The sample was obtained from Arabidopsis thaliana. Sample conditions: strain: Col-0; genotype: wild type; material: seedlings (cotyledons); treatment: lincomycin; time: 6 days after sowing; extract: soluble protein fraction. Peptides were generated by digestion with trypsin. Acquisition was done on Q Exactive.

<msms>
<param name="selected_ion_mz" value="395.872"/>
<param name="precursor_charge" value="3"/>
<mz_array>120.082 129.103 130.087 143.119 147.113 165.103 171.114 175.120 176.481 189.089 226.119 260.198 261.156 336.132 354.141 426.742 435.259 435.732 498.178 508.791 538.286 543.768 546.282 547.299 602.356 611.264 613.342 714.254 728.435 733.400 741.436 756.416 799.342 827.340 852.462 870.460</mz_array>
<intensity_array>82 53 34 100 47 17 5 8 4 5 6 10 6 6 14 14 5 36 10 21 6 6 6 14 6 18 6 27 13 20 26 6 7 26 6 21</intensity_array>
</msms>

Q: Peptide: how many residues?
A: Number of residues: 10.

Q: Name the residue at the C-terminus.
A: Lysine, i.e. K.

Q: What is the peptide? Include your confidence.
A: VSEHMDNIIK [very strong]

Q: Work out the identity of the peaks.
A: 129.103 y(1)-H2O; 130.087 y(1)-NH3; 147.113 y(1); 260.198 y(2); 336.132 SEH-H2O internal; 354.141 SEH internal; 435.732 y(7)^2; 498.178 HMDN internal; 543.768 y(9)^2; 602.356 y(5); 733.400 y(6); 852.462 y(7)-H2O; 870.460 y(7)

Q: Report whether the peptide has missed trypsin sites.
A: No missed sites.